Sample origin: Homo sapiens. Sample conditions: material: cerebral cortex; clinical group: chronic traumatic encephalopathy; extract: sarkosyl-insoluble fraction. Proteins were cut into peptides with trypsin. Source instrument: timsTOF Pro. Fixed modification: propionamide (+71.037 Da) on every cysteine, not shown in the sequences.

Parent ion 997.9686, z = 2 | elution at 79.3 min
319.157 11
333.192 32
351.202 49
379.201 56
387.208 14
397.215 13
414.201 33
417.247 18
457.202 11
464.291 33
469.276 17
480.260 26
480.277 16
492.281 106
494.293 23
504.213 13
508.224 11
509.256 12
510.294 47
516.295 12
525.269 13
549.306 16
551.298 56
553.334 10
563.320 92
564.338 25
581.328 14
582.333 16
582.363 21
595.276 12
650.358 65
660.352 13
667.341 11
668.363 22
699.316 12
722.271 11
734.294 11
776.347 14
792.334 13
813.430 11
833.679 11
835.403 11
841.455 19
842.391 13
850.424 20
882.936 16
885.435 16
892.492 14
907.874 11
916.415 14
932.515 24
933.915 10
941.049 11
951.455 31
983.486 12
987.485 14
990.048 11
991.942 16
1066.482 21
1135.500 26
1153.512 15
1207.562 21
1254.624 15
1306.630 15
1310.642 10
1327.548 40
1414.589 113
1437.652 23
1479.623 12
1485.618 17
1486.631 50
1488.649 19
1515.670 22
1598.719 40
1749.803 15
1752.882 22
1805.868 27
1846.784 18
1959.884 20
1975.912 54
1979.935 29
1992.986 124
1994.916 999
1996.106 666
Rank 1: EPGLLASCSDDGEVAFWK
Confidence: 99%
Calculated mass: 1993.9091 Da | Precursor mass error: +6.8 ppm | Matched intensity: 50% | Bonds covered: 11 of 17 | Protein: Probable cytosolic iron-sulfur protein assembly protein CIAO1 (CIAO1, O76071) | Position in protein: 315-332 | Species: Homo sapiens | Stretches of unproven order: E1-L4, D11-E13, W17-K18
Identified fragments: y2 at 333.192; y3 at 480.260; y4 at 551.298; y5 at 650.358; y8 at 951.455; y9 at 1066.482; y10 at 1153.512; y11 at 1327.548; y12 at 1414.589; y13 at 1485.618; y14 at 1598.719; b4 at 397.215; b5 at 510.294; b6 at 581.328; b7 at 668.363; b15 at 1515.670; y10-H2O at 1135.500; b4-H2O at 379.201; b5-H2O at 492.281; b6-H2O at 563.320; a6 at 553.334; p at 1994.916